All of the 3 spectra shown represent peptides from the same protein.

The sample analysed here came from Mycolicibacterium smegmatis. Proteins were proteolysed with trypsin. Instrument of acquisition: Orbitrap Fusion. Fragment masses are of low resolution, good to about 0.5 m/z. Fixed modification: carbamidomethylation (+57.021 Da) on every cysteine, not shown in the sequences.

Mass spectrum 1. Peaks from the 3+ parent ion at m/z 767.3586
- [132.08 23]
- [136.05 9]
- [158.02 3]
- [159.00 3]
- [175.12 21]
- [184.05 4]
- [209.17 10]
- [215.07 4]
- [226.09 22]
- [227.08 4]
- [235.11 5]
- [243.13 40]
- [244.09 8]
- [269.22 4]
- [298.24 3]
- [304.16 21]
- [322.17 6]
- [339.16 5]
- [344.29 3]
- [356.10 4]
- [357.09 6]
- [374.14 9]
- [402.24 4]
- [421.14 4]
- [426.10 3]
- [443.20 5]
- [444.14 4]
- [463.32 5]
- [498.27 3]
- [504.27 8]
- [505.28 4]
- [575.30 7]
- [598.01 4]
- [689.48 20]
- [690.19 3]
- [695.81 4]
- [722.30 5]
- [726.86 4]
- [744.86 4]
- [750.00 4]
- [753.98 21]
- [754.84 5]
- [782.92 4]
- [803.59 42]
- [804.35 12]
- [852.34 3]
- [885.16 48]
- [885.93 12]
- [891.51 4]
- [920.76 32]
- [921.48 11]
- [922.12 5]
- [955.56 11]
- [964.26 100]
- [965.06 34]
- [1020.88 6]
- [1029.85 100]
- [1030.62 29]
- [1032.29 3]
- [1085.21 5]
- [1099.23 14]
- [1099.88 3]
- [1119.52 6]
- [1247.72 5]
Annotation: 175.12: y1, 304.16: y2, 575.30: y5, 722.30: y6, 689.48: y11++, 753.98: y12++, 803.59: y13++, 885.16: y14++, 920.76: y15++, 964.26: y16++, 1029.85: y17++, 243.13: b2, 374.14: b3, 1119.52: y9-NH3, 744.86: y12-H2O++, 226.09: b2-NH3, 356.10: b3-H2O, 357.09: b3-NH3, 443.20: b4-H2O, 215.07: a2, 136.05: imm Y
Candidates: {"NQMSAYVELQEREFAAEER": "99%"}

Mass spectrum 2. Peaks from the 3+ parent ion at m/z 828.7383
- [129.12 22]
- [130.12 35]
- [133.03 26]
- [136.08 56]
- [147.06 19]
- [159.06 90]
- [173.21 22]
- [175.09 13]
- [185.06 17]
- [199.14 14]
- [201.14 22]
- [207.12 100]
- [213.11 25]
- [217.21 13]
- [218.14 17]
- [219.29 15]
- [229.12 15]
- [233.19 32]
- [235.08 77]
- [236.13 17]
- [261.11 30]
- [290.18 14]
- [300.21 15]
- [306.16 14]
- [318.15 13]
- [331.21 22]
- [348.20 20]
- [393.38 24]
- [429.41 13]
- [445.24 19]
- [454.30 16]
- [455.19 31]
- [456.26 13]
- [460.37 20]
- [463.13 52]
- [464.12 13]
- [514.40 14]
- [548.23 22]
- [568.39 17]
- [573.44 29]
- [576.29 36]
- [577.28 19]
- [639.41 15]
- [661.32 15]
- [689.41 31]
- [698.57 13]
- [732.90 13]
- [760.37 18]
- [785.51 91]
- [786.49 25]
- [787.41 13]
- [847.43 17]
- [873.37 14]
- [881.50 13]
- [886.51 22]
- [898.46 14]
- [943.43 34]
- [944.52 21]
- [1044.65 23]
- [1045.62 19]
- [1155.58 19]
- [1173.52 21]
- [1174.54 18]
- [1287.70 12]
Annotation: 147.06: y1, 218.14: y2, 331.21: y3, 460.37: y4, 573.44: y5, 785.51: y7, 393.38: y7++, 886.51: y8, 943.43: y9, 1044.65: y10, 1173.52: y11, 235.08: b2, 306.16: b3, 881.50: b8, 129.12: y1-H2O, 130.12: y1-NH3, 201.14: y2-NH3, 1155.58: y11-H2O, 217.21: b2-H2O, 548.23: b5-H2O, 207.12: a2, 136.08: imm Y, 159.06: imm W, 786.49: y7 13C, 944.52: y9 13C, 1045.62: y10 13C, 1174.54: y11 13C
Candidates: {"AYAPYSDLIWMETGTPDLELAK": "99%"}

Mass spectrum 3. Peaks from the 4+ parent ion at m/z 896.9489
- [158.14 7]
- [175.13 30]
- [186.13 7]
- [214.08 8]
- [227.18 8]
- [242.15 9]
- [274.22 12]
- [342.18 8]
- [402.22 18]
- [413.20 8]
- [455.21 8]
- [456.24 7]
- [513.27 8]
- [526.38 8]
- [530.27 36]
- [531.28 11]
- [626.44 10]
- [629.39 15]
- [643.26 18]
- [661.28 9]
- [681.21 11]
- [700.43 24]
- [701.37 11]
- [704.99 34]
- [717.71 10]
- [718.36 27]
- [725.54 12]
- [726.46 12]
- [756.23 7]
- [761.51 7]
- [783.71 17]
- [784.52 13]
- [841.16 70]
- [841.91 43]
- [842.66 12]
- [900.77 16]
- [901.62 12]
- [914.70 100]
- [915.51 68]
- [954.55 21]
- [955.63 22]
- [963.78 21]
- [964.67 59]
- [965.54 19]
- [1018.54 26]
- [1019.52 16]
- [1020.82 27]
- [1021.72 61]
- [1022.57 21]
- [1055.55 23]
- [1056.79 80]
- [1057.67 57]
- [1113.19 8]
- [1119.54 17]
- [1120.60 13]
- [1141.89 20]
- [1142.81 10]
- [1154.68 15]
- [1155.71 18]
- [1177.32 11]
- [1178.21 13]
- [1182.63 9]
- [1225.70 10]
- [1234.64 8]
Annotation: 175.13: y1, 274.22: y2, 402.22: y3, 530.27: y4, 629.39: y5, 700.43: y6, 1018.54: y9, 1119.54: y10, 214.08: b2, 513.27: b5, 626.44: b6, 1182.63: b10, 718.36: b12++, 841.16: b14++, 914.70: b15++, 1056.79: b18++, 704.99: b18+++, 1113.19: b19++, 1141.89: b20++, 761.51: b20+++, 1177.32: b21++, 158.14: y1-NH3, 186.13: a2, 1154.68: a10, 681.21: b17+++ or y13++, 531.28: y4 13C, 701.37: y6 13C, 1019.52: y9 13C, 1120.60: y10 13C
Candidates: {"RGAEVLWEQLHDMDFVNALGALTGNM(+15.99)AVQQVR": "99%"}

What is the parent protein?
Isocitrate lyase (icl, I7G4E1).

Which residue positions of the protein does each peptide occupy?
RGAEVLWEQLHDMDFVNALGALTGNMAVQQVR (51-82), AYAPYSDLIWMETGTPDLELAK (274-295), NQMSAYVELQEREFAAEER (368-386).

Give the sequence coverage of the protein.
That is 73 of 428 residues, so 17%.